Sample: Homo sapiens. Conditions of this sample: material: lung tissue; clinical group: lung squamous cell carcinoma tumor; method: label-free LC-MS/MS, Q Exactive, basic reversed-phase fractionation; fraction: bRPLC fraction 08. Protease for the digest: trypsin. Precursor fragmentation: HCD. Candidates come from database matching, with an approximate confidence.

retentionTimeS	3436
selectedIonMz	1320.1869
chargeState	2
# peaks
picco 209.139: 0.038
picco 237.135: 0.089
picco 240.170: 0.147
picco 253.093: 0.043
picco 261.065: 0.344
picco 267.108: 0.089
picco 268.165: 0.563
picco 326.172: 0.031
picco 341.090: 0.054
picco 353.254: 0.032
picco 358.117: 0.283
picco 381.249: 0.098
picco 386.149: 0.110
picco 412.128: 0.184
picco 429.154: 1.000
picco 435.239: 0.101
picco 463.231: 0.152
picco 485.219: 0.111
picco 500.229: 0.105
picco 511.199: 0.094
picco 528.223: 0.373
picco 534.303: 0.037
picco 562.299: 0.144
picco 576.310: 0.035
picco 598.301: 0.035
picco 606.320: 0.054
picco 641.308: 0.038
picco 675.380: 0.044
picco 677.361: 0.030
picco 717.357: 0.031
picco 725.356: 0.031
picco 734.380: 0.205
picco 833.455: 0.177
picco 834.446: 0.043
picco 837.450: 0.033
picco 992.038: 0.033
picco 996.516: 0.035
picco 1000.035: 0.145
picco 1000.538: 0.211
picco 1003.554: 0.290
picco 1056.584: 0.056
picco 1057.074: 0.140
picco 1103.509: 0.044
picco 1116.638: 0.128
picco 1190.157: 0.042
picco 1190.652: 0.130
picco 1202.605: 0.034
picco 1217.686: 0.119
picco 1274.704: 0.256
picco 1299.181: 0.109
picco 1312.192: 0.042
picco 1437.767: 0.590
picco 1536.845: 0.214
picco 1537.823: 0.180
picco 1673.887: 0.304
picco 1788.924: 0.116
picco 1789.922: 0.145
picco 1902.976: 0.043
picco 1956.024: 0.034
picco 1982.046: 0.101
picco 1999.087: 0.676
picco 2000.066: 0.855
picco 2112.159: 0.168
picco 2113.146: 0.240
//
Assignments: y5 at 606.320; y6 +A at 677.361; y7 +G at 734.380; y8 +V at 833.455; y10 +GI at 1003.554; y11 +L at 1116.638; y12 +T at 1217.686; y13 +G at 1274.704; y14 +Y at 1437.767; y15 +V at 1536.845; y16 +H at 1673.887; y16^2 at 837.450; y17 +D at 1788.924; y19 +PI at 1999.087; y19^2 at 1000.035; y20 +L at 2112.159; y20^2 at 1056.584; y23^2 +PAV at 1190.157; b2 +[Carbamyl]-GC[Carbamidomethyl] at 261.065; b3 +P at 358.117; b4 +A at 429.154; b5 +V at 528.223; b6 +L at 641.308; b11 at 1202.605; y7-NH3 at 717.357; y19-NH3 at 1982.046; a5 at 500.229; int HV-CO at 209.139; int HV at 237.135; int DH at 253.093; int PAV at 268.165; int PID at 326.172; int PAVL at 381.249; int PIDH at 463.231; int PIDHV at 562.299; y19^2 isotope at 1000.538; y17 isotope at 1789.922; y20 isotope at 2113.146
Putative peptide: [Carbamyl]-GC[Carbamidomethyl]PAVLPIDHVYGTLGIVGATTTQR (almost certain, 99%)
Theoretical neutral mass: 2638.3537 Da; Backbone bonds with an ion: 17 of 24; Protein match: Periostin (POSTN, Q15063); Residues: 91-115; Stretches of unproven order: G1-C2, P7-I8, G16-I17, T21-R25